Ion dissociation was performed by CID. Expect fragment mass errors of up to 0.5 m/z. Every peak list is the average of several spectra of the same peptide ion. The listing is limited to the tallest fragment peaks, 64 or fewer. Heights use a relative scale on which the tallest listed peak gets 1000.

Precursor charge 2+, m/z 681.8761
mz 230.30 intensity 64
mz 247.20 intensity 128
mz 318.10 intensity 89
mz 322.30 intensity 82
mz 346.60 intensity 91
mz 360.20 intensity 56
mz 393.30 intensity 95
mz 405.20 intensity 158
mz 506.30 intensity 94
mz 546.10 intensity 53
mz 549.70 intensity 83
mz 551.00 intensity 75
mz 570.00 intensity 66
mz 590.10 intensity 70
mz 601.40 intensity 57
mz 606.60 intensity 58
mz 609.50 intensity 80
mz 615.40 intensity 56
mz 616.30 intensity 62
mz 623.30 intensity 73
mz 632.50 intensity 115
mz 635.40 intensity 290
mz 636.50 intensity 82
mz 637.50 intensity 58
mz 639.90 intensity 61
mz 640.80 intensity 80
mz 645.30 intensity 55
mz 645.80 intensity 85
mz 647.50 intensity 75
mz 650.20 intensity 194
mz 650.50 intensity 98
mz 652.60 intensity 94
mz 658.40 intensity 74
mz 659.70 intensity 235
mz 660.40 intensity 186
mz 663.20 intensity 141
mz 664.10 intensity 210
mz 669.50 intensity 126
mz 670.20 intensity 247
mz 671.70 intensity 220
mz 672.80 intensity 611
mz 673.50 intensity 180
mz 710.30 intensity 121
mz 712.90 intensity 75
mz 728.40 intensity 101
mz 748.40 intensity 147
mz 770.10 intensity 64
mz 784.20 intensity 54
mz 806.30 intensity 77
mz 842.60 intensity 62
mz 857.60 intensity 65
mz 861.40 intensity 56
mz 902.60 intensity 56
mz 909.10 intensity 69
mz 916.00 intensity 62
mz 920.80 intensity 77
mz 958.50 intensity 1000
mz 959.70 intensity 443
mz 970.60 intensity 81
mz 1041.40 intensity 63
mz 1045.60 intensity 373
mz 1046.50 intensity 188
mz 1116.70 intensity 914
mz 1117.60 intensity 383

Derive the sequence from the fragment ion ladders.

Precursor m/z 681.8761, charge 2+, neutral mass 1361.738 Da.

y series read C-terminus first; origin at water plus a proton (19.018):
y2 322.30: +303.28 = a gap that could be F + R, or M(+15.99) + R
y3 393.30: +71.00 = A
y4 506.30: +113.00 = L/I
y5 635.40: +129.10 = E
y6 748.40: +113.00 = L/I
y7 861.40: +113.00 = L/I
y8 958.50: +97.10 = P
y9 1045.60: +87.10 = S
y10 1116.70: +71.10 = A
Beyond the last y ion, up to the whole peptide (MH+): 246.04 = a gap that could be D + M, or F + V, or M(+15.99) + V

With a proton (1.007) as the starting point, the b ladder from the N-terminus reads:
b2 247.20: +246.19 = a gap that could be D + M, or F + V, or M(+15.99) + V
b3 318.10: +70.90 = A
b4 405.20: +87.10 = S
b6 615.40: +210.20 = a gap that could be L/I + P
b7 728.40: +113.00 = L/I
b8 857.60: +129.20 = E
b9 970.60: +113.00 = L/I
End of the b ladder to MH+ - H2O: 374.13 = a stretch of undetermined residues

Together the steps give [246.19]ASPLLELA[303.28], with each open stretch written as its mass. L = Leu or Ile.

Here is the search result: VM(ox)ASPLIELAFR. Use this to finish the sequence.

246.19 = VM(ox) (calculated 246.104)
303.28 = FR (calculated 303.170)
Whole peptide: calculated 1361.738 Da, measured 1361.738.

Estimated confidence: 99%
Matched peaks: 247.20 is b2 | 318.10 is b3 | 322.30 is y2 | 393.30 is y3 | 405.20 is b4 | 506.30 is y4 | 615.40 is b6 | 632.50 is y11++ | 635.40 is y5 | 636.50 is y5 13C | 672.80 is precursor-H2O++ | 728.40 is b7 | 748.40 is y6 | 857.60 is b8 | 861.40 is y7 | 958.50 is y8 | 970.60 is b9 | 1045.60 is y9 | 1046.50 is y9 13C | 1116.70 is y10 | 1117.60 is y10 13C